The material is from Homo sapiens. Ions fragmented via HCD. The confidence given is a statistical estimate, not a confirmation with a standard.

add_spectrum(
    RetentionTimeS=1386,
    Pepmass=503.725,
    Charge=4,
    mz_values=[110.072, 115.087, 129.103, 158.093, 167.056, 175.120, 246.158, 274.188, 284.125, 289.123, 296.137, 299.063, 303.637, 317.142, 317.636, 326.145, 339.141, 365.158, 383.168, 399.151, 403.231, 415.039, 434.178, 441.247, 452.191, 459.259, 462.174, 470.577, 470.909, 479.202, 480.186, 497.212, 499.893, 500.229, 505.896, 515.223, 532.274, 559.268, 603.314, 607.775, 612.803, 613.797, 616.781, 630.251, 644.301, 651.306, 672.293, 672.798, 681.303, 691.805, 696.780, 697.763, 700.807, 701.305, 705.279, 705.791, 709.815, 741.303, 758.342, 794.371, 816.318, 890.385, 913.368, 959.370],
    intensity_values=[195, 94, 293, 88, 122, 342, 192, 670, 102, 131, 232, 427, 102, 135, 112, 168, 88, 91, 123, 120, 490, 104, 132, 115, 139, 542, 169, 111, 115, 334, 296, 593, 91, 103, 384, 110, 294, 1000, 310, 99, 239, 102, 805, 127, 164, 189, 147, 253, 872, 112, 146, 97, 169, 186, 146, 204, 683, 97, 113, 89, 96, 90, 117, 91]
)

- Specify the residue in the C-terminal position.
  Arginine, i.e. R.

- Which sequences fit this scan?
  1. TGHSNPGEDARDGDAEEVR: 0.99

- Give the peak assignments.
  175.12 is y1, 274.19 is y2, 403.23 is y3, 532.27 is y4, 603.31 is y5, 890.39 is y8, 559.27 is y10++, 616.78 is y11++, 681.30 is y12++, 709.82 is y13++, 758.34 is y14++, 505.90 is y14+++, 296.14 is b3, 383.17 is b4, 497.21 is b5, 326.15 is b7++, 158.09 is y1-NH3, 607.78 is y11-H2O++, 672.29 is y12-H2O++, 700.81 is y13-H2O++, 365.16 is b4-H2O, 479.20 is b5-H2O, 480.19 is b5-NH3, 289.12 is b6-NH3++, 317.14 is b7-H2O++, 317.64 is b7-NH3++, 696.78 is b14-NH3++, 284.13 is internal PGE, 339.14 is internal HSN, 399.15 is internal PGED, 110.07 is H immonium, 701.31 is y13-H2O++ isotope

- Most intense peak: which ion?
  The annotation at m/z 559.268 is y10++, which stands for the last 10 residues (ARDGDAEEVR), charge 2+.